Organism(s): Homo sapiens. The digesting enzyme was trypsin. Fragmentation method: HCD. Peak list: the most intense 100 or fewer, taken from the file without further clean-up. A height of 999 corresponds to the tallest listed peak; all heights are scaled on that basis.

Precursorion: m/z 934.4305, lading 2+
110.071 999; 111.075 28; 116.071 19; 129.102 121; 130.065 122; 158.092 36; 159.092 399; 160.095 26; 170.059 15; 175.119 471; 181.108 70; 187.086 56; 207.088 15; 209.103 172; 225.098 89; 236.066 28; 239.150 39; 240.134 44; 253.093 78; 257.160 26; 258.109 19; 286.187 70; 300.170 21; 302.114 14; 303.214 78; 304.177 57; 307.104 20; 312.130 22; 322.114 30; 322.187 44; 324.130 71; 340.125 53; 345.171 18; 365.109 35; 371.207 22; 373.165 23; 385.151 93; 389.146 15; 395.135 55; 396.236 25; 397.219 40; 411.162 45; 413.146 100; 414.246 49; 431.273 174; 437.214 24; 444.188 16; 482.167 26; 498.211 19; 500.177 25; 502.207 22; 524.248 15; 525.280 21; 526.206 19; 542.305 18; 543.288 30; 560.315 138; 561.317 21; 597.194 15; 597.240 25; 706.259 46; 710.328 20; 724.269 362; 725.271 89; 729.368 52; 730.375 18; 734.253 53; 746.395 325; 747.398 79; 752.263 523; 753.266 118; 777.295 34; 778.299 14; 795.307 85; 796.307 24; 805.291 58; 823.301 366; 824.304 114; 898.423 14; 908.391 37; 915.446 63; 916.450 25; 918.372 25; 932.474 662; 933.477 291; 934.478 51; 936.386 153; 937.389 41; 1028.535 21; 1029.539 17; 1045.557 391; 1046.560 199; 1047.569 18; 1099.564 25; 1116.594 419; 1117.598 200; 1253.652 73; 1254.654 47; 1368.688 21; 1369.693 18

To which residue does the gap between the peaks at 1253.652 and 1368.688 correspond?
The observed gap, 115.036, agrees with the residue mass of aspartate (D), 115.027.

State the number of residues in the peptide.
The peptide is 14 residues long.

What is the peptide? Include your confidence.
(pyro)-QDWSDHAIWWEQKR (firm, 99%)

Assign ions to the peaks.
immonium H (110.071), immonium H iso1 (111.075), y1-NH3 (158.092), immonium W (159.092), immonium W iso1 (160.095), y1 (175.119), internal-HA-CO (181.108), internal-HA (209.103), internal-DH-CO (225.098), internal-DH (253.093), internal-QK (257.160), internal-EQ (258.109), y2-NH3 (286.187), internal-IW (300.170), internal-DW (302.114), y2 (303.214), internal-SDH-H2O (322.114), internal-HAI (322.187), internal-DHA (324.130), internal-SDH (340.125), internal-WW-CO (345.171), internal-AIW (371.207), internal-WW (373.165), a3 (385.151), internal-DWS (389.146), b3-H2O (395.135), internal-SDHA (411.162), b3 (413.146), y3-NH3 (414.246), y3 (431.273), internal-DHAI (437.214), internal-WEQ (444.188), b4-H2O (482.167), b4 (500.177), internal-WWE (502.207), internal-WSDH (526.206), y4-H2O (542.305), y4-NH3 (543.288), y4 (560.315), y4 iso1 (561.317), b5-H2O (597.194), a6 (724.269), a6 iso1 (725.271), y5-NH3 (729.368), y5-NH3 iso1 (730.375), b6-H2O (734.253), y5 (746.395), y5 iso1 (747.398), b6 (752.263), b6 iso1 (753.266), a7 (795.307), a7 iso1 (796.307), b7-H2O (805.291), b7 (823.301), b7 iso1 (824.304), a8 (908.391), y6-NH3 (915.446), y6-NH3 iso1 (916.450), b8-H2O (918.372), y6 (932.474), y6 iso1 (933.477), y6 iso2 (934.478), b8 (936.386), b8 iso1 (937.389), y7-NH3 (1028.535), y7-NH3 iso1 (1029.539), y7 (1045.557), y7 iso1 (1046.560), y7 iso2 (1047.569), y8-NH3 (1099.564), y8 (1116.594), y8 iso1 (1117.598), y9 (1253.652), y9 iso1 (1254.654), y10 (1368.688), y10 iso1 (1369.693)

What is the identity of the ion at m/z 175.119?
m/z 175.119 is identified as y1, representing the last residue (R), charge 1+.